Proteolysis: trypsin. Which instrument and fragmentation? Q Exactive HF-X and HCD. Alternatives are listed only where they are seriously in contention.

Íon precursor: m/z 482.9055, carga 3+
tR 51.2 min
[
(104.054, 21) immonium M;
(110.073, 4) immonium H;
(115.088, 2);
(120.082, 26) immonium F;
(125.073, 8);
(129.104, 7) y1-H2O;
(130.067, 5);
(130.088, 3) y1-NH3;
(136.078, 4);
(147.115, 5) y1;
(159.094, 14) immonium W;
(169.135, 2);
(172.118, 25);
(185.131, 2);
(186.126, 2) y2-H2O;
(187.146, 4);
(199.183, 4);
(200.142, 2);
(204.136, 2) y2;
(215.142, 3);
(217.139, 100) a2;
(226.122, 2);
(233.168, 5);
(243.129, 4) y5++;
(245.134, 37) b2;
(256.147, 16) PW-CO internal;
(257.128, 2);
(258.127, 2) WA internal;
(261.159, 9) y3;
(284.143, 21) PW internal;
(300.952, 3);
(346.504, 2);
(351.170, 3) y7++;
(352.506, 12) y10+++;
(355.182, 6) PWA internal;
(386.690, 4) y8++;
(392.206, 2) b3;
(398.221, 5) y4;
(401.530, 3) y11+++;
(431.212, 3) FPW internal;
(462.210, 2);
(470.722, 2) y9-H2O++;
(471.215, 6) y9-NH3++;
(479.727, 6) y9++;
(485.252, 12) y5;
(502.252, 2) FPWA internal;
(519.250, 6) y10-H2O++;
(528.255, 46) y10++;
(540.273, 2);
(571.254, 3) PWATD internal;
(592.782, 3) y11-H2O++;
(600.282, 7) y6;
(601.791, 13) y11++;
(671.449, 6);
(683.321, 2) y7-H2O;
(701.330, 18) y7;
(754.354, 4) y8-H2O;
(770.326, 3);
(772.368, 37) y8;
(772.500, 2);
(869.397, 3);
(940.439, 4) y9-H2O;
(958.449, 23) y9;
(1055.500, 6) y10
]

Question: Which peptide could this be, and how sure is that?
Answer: MIFPWATDSHGGK (confidence 99%)